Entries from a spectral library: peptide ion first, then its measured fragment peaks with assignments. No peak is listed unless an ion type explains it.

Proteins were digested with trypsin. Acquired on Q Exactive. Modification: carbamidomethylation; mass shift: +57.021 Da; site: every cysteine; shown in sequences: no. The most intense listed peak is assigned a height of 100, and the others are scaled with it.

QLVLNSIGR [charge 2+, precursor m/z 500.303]
101.07(8) [a1],
112.09(7) [imm(R-17)],
158.09(17) [y1-17],
175.12(32) [y1],
185.17(11) [int LV-28],
202.08(6) [int NS],
213.16(7) [int LV],
214.16(44) [a2],
215.11(11) [y2-17],
224.14(41) [b2-18],
225.12(7) [b2-17],
228.14(8) [int LN],
232.14(12) [y2],
242.15(15) [b2],
297.16(9) [int LNS-18],
315.17(10) [int LNS],
323.21(12) [b3-18],
324.19(7) [b3-17],
328.20(6) [y3-17],
341.22(8) [b3],
345.22(8) [y3],
432.26(30) [y4],
529.28(17) [y5-17],
546.30(65) [y5],
642.36(12) [y6-17],
659.39(89) [y6],
758.45(100) [y7],
871.53(10) [y8]
Confidence in the match: 99%